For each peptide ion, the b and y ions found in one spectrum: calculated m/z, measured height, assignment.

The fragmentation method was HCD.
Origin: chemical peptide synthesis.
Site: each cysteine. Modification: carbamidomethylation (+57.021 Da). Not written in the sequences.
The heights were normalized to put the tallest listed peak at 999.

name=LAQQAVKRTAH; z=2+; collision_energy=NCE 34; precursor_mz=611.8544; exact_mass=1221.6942
      Ion m/z    norm. int.    assignment
-----------------------------------------
     156.0768           313          y(1)
     185.1284            54          b(2)
     227.1139            37          y(2)
     313.1870           105          b(3)
     328.1616            61          y(3)
     441.2456            38          b(4)
     455.7645            52       y(8) 2+
     484.2627           102          y(4)
     512.2827            38          b(5)
     519.7938           116       y(9) 2+
     534.3196            34      b(10) 2+
     555.3123           194      y(10) 2+
     611.3511            45          b(6)
     612.3576           999          y(5)
     711.4260           199          y(6)
     782.4631           269          y(7)
     910.5217           165          y(8)
    1038.5803            89          y(9)
    1067.6320           125         b(10)

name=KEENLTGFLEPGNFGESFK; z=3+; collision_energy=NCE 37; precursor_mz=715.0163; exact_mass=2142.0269
      Ion m/z    norm. int.    assignment
-----------------------------------------
     147.1128           198          y(1)
     258.1448            54          b(2)
     294.1812           160          y(2)
     358.1847            19       b(6) 2+
     381.2133           304          y(3)
     386.6954            17       b(7) 2+
     387.1874            65          b(3)
     491.7351           448       y(9) 2+
     501.2303           105          b(4)
     510.2558           111          y(4)
     567.2773           397          y(5)
     614.3144           134          b(5)
     714.3457           269          y(6)
     715.3515           279      b(13) 2+
     715.3621           279          b(6)
     772.3835           405          b(7)
     817.3965            20      b(15) 2+
     828.3887           187          y(7)
     885.4101           489          y(8)
     919.4520           512          b(8)
     982.4629           999          y(9)
    1032.5360           157          b(9)
    1111.5055            45         y(10)
    1161.5786            63         b(10)

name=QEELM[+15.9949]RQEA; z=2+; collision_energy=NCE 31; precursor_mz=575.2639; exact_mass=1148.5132
      Ion m/z    norm. int.    assignment
-----------------------------------------
     258.1085           399          b(2)
     503.2572           874          y(4)
     650.2927           916          y(5)
     763.3767           999          y(6)
     892.4193           772          y(7)

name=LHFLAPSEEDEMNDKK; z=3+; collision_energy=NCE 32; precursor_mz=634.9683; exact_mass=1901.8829
      Ion m/z    norm. int.    assignment
-----------------------------------------
     147.1128           124          y(1)
     251.1503           999          b(2)
     275.2078           367          y(2)
     291.6736            11       b(5) 2+
     318.1627            30       y(5) 2+
     340.2000            32       b(6) 2+
     382.6840            37       y(6) 2+
     383.7159            16       b(7) 2+
     390.2347            68          y(3)
     398.2187           506          b(3)
     440.1975            61       y(7) 2+
     448.2372             6       b(8) 2+
     504.2776           156          y(4)
     504.7188            43       y(8) 2+
     511.3027           188          b(4)
     512.7585             7       b(9) 2+
     569.2401            29       y(9) 2+
     570.2720             9      b(10) 2+
     582.3398           722          b(5)
     612.7561            45      y(10) 2+
     635.3181           337          y(5)
     661.2825           551      y(11) 2+
     679.3926            22          b(6)
     696.8010           186      y(12) 2+
     753.3430            28      y(13) 2+
     764.3607           177          y(6)
     766.4246            49          b(7)
     826.8773            47      y(14) 2+
     879.3876           283          y(7)
     895.4672            76          b(8)
    1008.4302           181          y(8)
    1024.5098            18          b(9)
    1137.4729            70          y(9)
    1224.5049           117         y(10)
    1268.5793            22         b(11)
    1321.5576           155         y(11)
    1392.5947            43         y(12)

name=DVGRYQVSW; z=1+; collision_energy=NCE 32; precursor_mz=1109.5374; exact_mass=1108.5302
      Ion m/z    norm. int.    assignment
-----------------------------------------
     215.1026            98          b(2)
     292.1292           212          y(2)
     391.1976            64          y(3)
     428.2252           239          b(4)
     591.2885           103          b(5)
     719.3471            76          b(6)
     818.4155            75          b(7)
     895.4421            60          y(7)
     905.4476           108          b(8)
     994.5105           999          y(8)

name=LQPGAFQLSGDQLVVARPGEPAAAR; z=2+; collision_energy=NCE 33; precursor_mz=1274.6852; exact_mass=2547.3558
      Ion m/z    norm. int.    assignment
-----------------------------------------
     175.1190           140          y(1)
     242.1499            83          b(2)
     317.1932            33          y(3)
     485.2831           517          y(5)
     614.3256           103          y(6)
     614.3297           103          b(6)
     717.9124           999      y(14) 2+
     742.3882            28          b(7)
     768.3999           308          y(8)
     775.4259            45      y(15) 2+
     847.4526            39      y(17) 2+
     903.9947            40      y(18) 2+
     942.5043            24          b(9)
     968.0240            32      y(19) 2+
     968.0260            32      b(19) 2+
     995.5381            23         y(10)
    1041.5582            31      y(20) 2+
    1077.0768            32      y(21) 2+
    1114.5527           112         b(11)
    1154.1139           495      y(23) 2+
    1242.6113            31         b(12)
    1434.8176           170         y(14)
    1780.9705            31         b(17)

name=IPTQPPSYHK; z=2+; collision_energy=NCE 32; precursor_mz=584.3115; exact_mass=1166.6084
      Ion m/z    norm. int.    assignment
-----------------------------------------
     147.1128           111          y(1)
     211.1441           112          b(2)
     284.1717            56          y(2)
     312.1918            49          b(3)
     364.6899            45       y(6) 2+
     440.2504            96          b(4)
     479.2431            31       y(8) 2+
     527.7695           514       y(9) 2+
     534.2671            25          y(4)
     631.3198            95          y(5)
     728.3726           999          y(6)
     856.4312            47          y(7)
     884.4512            45          b(8)
     957.4789           208          y(8)
    1021.5101            23          b(9)
    1054.5316            76          y(9)

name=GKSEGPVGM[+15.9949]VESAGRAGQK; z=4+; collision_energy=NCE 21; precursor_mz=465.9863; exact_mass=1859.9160
      Ion m/z    norm. int.    assignment
-----------------------------------------
     147.1128            27          y(1)
     186.1237            74          b(2)
     278.6399           174       b(6) 2+
     328.1741            83       b(7) 2+
     334.8491            50      y(10) 3+
     356.6848            62       b(8) 2+
     383.8609           107      y(11) 3+
     387.7145           111       y(8) 2+
     402.1983            57          b(4)
     402.8680           401      y(12) 3+
     430.2025           153       b(9) 2+
     452.2358           545       y(9) 2+
     459.2198           150          b(5)
     468.2418            95      y(14) 3+
     479.7368            33      b(10) 2+
     487.2489           149      y(15) 3+
     501.7700           644      y(10) 2+
     556.2725            95          b(6)
     559.2738            61      y(17) 3+
     575.2877           278      y(11) 2+
     603.7984           999      y(12) 2+
     653.3326           138      y(13) 2+
     655.3409           199          b(7)
     712.3624           105          b(8)
     730.3698            34      y(15) 2+
     859.3978            49          b(9)

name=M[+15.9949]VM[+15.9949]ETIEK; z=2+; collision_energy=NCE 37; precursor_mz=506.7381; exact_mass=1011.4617
      Ion m/z    norm. int.    assignment
-----------------------------------------
     147.1128           999          y(1)
     247.1111           388          b(2)
     276.1554           660          y(2)
     389.2395           369          y(3)
     394.1465           170          b(3)
     433.2204           162       y(7) 2+
     490.2871           493          y(4)
     523.1891            39          b(4)
     619.3297           587          y(5)
     624.2368            45          b(5)
     766.3651           974          y(6)
     865.4335           157          y(7)